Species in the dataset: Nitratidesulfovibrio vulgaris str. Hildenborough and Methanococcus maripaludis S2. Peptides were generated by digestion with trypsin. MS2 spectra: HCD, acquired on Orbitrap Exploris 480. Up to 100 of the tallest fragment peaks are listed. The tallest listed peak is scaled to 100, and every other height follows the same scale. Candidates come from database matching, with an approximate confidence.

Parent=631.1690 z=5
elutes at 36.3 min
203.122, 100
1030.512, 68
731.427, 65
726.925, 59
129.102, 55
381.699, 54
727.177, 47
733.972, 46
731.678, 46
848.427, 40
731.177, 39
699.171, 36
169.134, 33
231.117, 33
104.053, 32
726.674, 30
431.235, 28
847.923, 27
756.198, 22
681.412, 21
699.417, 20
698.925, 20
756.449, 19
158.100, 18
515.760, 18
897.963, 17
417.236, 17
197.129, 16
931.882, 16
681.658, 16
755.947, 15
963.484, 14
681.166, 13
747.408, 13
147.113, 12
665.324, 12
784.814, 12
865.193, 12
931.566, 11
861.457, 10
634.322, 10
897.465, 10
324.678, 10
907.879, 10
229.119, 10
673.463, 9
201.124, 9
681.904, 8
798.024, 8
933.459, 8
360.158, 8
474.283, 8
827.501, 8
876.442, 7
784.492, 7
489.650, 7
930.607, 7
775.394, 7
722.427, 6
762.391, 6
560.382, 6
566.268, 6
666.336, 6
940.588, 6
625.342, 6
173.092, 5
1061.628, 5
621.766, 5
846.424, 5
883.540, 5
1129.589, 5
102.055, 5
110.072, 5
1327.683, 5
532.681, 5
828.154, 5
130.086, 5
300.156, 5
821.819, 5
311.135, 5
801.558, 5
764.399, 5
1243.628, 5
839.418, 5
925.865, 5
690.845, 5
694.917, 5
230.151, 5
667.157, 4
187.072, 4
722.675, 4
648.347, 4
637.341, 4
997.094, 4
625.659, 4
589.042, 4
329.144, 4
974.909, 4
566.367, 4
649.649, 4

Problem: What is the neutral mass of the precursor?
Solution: Taking the proton mass 1.00728 off the m/z and then multiplying by 5 gives 3150.809 Da.

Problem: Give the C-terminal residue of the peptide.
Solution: Residue: lysine (K).

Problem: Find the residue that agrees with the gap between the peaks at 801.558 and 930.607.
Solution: The residue mass of glutamate (E) is 129.043, which matches the gap of 129.049.

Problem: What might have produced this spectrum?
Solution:
- MVEAGALETKEIDAVKPGLGLVEKLALTKK (confidence 99%)

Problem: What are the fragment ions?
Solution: 102.055 imm(E); 104.053 imm(M); 129.102 y1-H2O; 130.086 y1-NH3; 147.113 y1; 203.122 a2; 231.117 b2; 300.156 internal-VEA; 329.144 internal-EAGA; 360.158 b3; 489.650 y14^3+; 515.760 b10^2+; 560.382 y5; 589.042 y17^3+; 673.463 y6; 733.972 y14^2+; 784.492 y22^3+; 798.024 y15^2+; 801.558 y7; 827.501 y23^3+; 865.193 y24^3+; 907.879 y26^3+; 930.607 y8; 931.566 y27^3+; 940.588 y18^2+; 1030.512 b10; 1061.628 y20^2+

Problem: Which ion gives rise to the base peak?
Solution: That peak, m/z 203.122, is a2: the first 2 residues (MV), charge 1+, minus CO.